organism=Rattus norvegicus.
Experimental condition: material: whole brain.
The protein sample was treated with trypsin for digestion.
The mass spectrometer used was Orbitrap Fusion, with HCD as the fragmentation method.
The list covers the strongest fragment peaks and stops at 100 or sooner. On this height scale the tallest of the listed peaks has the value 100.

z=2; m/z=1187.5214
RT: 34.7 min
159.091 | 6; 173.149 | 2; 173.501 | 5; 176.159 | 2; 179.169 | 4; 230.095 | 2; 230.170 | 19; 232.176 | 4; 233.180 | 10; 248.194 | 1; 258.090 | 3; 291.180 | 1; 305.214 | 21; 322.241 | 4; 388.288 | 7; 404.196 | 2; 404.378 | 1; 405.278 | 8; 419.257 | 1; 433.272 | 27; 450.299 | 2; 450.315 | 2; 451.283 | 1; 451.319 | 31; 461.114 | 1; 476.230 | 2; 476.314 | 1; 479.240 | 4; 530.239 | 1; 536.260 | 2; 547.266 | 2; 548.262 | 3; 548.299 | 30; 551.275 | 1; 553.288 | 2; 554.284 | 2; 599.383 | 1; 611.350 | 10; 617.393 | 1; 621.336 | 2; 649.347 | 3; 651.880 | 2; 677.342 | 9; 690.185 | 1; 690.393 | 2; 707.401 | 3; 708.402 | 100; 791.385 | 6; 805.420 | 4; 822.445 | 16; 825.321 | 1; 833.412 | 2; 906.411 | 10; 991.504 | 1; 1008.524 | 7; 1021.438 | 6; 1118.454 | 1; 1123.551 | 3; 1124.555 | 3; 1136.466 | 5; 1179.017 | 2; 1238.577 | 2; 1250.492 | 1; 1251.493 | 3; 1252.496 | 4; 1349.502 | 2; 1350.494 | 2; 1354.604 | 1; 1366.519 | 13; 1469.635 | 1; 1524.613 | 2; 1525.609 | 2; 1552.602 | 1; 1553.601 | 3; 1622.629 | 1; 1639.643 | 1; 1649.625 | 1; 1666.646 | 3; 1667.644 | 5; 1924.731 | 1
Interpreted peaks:
m/z 159.091: imm. W
m/z 230.095: internal-PC(+57.02)-CO
m/z 258.090: internal-PC(+57.02)
m/z 305.214: whole tag
m/z 405.278: a1
m/z 433.272: b1
m/z 451.319: y1
m/z 461.114: internal-DDDD
m/z 548.299: b2
m/z 611.350: y2
m/z 649.347: a3
m/z 677.342: b3
m/z 690.393: y3-H2O
m/z 708.402: y3
m/z 791.385: b4
m/z 805.420: y4-NH3
m/z 822.445: y4
m/z 906.411: b5
m/z 991.504: y5-NH3
m/z 1008.524: y5
m/z 1021.438: b6
m/z 1118.454: b7-H2O
m/z 1123.551: y6
m/z 1124.555: y6 isotope
m/z 1136.466: b7
m/z 1179.017: p-NH3++
m/z 1238.577: y7
m/z 1251.493: b8
m/z 1252.496: b8 isotope
m/z 1349.502: b9-NH3
m/z 1350.494: b9-NH3 isotope
m/z 1366.519: b9
m/z 1524.613: a10
m/z 1525.609: a10 isotope
m/z 1552.602: b10
m/z 1649.625: b11-NH3
m/z 1666.646: b11
m/z 1667.644: b11 isotope
m/z 1924.731: y13-NH3
Matches:
  (+304.21)-QDENDDDDDWNPC(+57.02)K(+304.21) (99%)
Calculated monoisotopic mass: 2373.0312 Da
Intensity explained: 76%
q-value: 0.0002
Protein match: Importin subunit beta-1 (Kpnb1, P52296)
Location: 332-345
Protein's organism: Rattus norvegicus
Precursor neutral mass: 2373.028 Da